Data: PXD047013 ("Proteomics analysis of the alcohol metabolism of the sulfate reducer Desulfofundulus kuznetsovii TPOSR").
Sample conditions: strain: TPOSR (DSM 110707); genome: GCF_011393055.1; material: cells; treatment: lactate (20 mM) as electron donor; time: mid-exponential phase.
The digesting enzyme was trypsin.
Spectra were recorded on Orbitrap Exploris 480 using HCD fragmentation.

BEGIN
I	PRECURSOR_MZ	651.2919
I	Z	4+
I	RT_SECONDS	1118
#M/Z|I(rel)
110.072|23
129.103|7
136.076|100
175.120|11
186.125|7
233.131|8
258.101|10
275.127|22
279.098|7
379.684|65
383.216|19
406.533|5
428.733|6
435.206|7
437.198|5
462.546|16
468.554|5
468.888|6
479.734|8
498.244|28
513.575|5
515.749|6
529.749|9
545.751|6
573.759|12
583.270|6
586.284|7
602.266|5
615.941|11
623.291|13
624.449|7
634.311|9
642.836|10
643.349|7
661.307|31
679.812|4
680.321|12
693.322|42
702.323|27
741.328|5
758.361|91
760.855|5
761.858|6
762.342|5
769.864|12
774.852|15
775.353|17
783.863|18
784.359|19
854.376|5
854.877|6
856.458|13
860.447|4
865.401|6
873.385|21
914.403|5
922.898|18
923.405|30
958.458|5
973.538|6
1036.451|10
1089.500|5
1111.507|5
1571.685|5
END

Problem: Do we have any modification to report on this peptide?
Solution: None.

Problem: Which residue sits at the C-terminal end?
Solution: Residue: arginine (R).

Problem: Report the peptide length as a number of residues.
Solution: Peptide length = 22 residues.

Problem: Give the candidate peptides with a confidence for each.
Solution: HHMFGRDHAGVGTYYDPYDAHR
Confidence in the match: 99%

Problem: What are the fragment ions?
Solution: [(110.072, "immonium H"), (136.076, "immonium Y"), (175.120, "y1"), (275.127, "b2"), (279.098, "int. YD"), (379.684, "y6^2+"), (383.216, "y3"), (437.198, "y7^2+"), (468.554, "b13^3+"), (468.888, "b13^3+ isotope"), (498.244, "y4"), (573.759, "b10^2+"), (623.291, "b11^2+"), (661.307, "y5"), (693.322, "b13-18^2+"), (702.323, "b13^2+"), (741.328, "y6-17"), (758.361, "y6"), (774.852, "b14-18^2+"), (775.353, "b14-17^2+"), (783.863, "b14^2+"), (784.359, "y14-17^2+"), (865.401, "b15^2+"), (873.385, "y7"), (914.403, "b16-17^2+"), (922.898, "b16^2+"), (923.405, "b16^2+ isotope"), (1036.451, "y8"), (1089.500, "b9")]

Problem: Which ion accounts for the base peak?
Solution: Peak m/z 136.076 -> immonium Y: the immonium ion of tyrosine.

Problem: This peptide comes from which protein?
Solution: sulfate adenylyltransferase (sat, A0A6N7IR22, Desulfofundulus thermobenzoicus), residues 294 to 315; it is shared, with other genes numbering 1.